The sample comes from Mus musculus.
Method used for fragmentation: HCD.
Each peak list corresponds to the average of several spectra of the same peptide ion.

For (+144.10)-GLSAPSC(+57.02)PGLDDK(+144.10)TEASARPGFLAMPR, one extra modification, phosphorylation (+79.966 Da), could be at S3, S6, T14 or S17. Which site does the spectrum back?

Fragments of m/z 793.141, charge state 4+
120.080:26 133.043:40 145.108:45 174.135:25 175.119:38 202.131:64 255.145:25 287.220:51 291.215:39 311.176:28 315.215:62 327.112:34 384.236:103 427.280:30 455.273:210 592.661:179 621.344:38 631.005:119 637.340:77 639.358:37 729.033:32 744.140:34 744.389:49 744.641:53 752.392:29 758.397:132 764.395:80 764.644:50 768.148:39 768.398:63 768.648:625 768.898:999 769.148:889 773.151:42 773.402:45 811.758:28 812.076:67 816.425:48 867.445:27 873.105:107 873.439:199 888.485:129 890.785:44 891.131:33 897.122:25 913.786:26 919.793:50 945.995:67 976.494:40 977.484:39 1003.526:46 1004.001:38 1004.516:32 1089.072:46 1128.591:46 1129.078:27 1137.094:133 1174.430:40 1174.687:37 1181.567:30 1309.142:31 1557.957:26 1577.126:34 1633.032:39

Looking at y23+++ at 873.105 and y23++ at 1309.142, the match is with S3, not with S6. Localization to S3 is in line with y15+++ at 592.661, y20+++ at 758.397 and y20++ at 1137.094; localization to T14 is not. The modification must be on S3, not on S17, to fit y15+++ at 592.661, y20+++ at 758.397 and y20++ at 1137.094. The modification is on S3: (+144.10)-GLS(+79.97)APSC(+57.02)PGLDDK(+144.10)TEASARPGFLAMPR.

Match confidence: 95%
Ions assigned:
y1 +R 175.119
y8 888.485
y12++ 637.340
y14++ +TE 752.392
y15+++ +K(+144.10) 592.661
y16++ +D 945.995
y16+++ 631.005
y17++ +D 1003.526
y20++ +PGL 1137.094
y20+++ 758.397
y23++ +PSC(+57.02) 1309.142
y23+++ 873.105
b1 +(+144.10)-G 202.131
b2 +L 315.215
y2-NH3 255.145
y20-NH3++ 1128.591
b3-H3PO4 384.236
b4-H3PO4 455.273
b6-H3PO4 639.358
b11-H3PO4 1181.567
a1 174.135
a2 287.220
precursor-H3PO4++++ 768.648
F immonium 120.080
C(cam) immonium 133.043
whole tag 145.108
precursor-H3PO4++++ 13C 768.898
precursor-H3PO4++++ 13C2 769.148
y23+++ 13C 873.439
y20-NH3++ 13C 1129.078